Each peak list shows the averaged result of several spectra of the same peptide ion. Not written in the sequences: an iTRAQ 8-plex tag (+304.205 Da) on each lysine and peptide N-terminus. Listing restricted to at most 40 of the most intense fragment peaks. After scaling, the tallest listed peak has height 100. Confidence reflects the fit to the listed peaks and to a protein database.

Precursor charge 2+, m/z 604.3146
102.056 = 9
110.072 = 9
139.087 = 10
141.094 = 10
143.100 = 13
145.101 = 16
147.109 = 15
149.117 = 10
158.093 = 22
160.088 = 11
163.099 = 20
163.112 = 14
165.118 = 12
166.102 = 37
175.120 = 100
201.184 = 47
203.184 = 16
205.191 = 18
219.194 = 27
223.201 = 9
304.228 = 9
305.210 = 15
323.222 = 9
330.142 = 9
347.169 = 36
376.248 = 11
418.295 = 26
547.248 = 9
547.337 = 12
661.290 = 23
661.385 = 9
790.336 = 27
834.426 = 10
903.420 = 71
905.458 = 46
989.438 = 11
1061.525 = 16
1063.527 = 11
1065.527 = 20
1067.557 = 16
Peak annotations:
ion	m/z
immonium E	102.056
y1-NH3	158.093
y1	175.120
intact tag	305.210
y3-NH3	330.142
y3	347.169
b1	418.295
y5	547.248
b2	547.337
y6	661.290
b3	661.385
y7	790.336
Assignment: LENAEGDR
Est. probability: 0.99
Other candidates: nothing close
Modified residues: only the fixed ones
Monoisotopic mass: 1206.6147 Da
Backbone bonds with an ion: 5 of 7
Residues the ladder does not order: A4-E5, G6-D7

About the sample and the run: The sample comes from Escherichia coli. Fragmented using HCD.